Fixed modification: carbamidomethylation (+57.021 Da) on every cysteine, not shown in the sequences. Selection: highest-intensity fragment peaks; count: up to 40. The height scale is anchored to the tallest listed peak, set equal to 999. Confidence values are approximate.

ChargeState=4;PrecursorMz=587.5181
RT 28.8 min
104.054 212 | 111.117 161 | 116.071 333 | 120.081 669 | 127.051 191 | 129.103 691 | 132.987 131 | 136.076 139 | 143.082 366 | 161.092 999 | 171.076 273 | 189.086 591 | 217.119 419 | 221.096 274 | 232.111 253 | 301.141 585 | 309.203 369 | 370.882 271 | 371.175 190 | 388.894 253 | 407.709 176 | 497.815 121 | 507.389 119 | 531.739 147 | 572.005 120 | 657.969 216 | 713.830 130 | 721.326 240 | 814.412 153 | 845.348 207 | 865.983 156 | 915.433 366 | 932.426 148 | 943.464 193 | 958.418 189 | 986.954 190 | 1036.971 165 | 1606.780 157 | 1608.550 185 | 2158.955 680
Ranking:
- TSSTSYNRGDSTFESKSYKMA, 90%
Modified residues: none
Molecular formula: C98H151N27O38S
Error: -0.0 ppm
Matched intensity: 38%
From protein: Fibrinogen alpha chain (FGA, P02671)
Residues: 584-604
Neutral mass: 2346.043 Da
Order taken from the database: T1-S2, S3-F13, S15-K19, M20-A21
Fragment matches: a2 (161.092) | y19 (2158.955) | F immonium (120.081) | b2 (189.086) | y2 (221.096) | b2-18 (171.076) | M immonium (104.054) | y8 (943.464) | y7^2 (407.709) | y7 (814.412) | Y immonium (136.076)

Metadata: Sample organism: Homo sapiens. Experimental condition: material: serum. Measurement was carried out with no protease digestion. Acquisition instrument: Q Exactive.